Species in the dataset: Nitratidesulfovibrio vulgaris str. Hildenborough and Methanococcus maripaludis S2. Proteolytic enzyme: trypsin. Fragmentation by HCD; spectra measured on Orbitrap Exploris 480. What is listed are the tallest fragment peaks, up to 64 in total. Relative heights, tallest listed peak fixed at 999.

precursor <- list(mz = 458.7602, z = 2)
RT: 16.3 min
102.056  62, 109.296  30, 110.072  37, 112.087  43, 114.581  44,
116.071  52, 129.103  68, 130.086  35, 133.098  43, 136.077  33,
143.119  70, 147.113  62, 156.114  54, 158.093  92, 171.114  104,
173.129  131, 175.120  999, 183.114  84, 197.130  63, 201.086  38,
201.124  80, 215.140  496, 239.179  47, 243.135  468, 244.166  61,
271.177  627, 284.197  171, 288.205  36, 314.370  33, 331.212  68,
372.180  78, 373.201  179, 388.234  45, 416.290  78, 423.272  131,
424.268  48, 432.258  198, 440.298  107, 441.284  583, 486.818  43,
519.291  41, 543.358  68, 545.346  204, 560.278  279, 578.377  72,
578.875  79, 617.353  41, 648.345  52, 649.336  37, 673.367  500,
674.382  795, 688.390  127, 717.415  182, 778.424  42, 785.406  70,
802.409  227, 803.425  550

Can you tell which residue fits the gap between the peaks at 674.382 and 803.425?
Here the gap is 129.043, a match for glutamate (E) with its residue mass of 129.043.

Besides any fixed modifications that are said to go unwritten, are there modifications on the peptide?
No, nothing to report.

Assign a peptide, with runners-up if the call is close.
IEEITGVR - high

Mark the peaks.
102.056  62 imm(E), 109.296  30 unassigned, 110.072  37 unassigned, 112.087  43 imm(R-NH3), 114.581  44 unassigned,
116.071  52 unassigned, 129.103  68 unassigned, 130.086  35 unassigned, 133.098  43 unassigned, 136.077  33 unassigned,
143.119  70 unassigned, 147.113  62 unassigned, 156.114  54 unassigned, 158.093  92 y1-NH3, 171.114  104 unassigned,
173.129  131 unassigned, 175.120  999 y1, 183.114  84 unassigned, 197.130  63 unassigned, 201.086  38 unassigned,
201.124  80 unassigned, 215.140  496 a2, 239.179  47 unassigned, 243.135  468 b2, 244.166  61 unassigned,
271.177  627 unassigned, 284.197  171 unassigned, 288.205  36 unassigned, 314.370  33 unassigned, 331.212  68 y3,
372.180  78 b3, 373.201  179 unassigned, 388.234  45 unassigned, 416.290  78 unassigned, 423.272  131 unassigned,
424.268  48 unassigned, 432.258  198 y4, 440.298  107 unassigned, 441.284  583 unassigned, 486.818  43 unassigned,
519.291  41 unassigned, 543.358  68 unassigned, 545.346  204 y5, 560.278  279 unassigned, 578.377  72 unassigned,
578.875  79 unassigned, 617.353  41 unassigned, 648.345  52 unassigned, 649.336  37 unassigned, 673.367  500 unassigned,
674.382  795 y6, 688.390  127 unassigned, 717.415  182 unassigned, 778.424  42 unassigned, 785.406  70 y7-H2O,
802.409  227 unassigned, 803.425  550 y7

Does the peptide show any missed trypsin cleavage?
None present.

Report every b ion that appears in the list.
b2 and b3.

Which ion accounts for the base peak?
The identity of the m/z 175.120 peak is y1: the last residue (R), charge 1+.

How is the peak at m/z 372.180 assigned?
m/z 372.180, ion b3, the first 3 residues (IEE), charge 1+.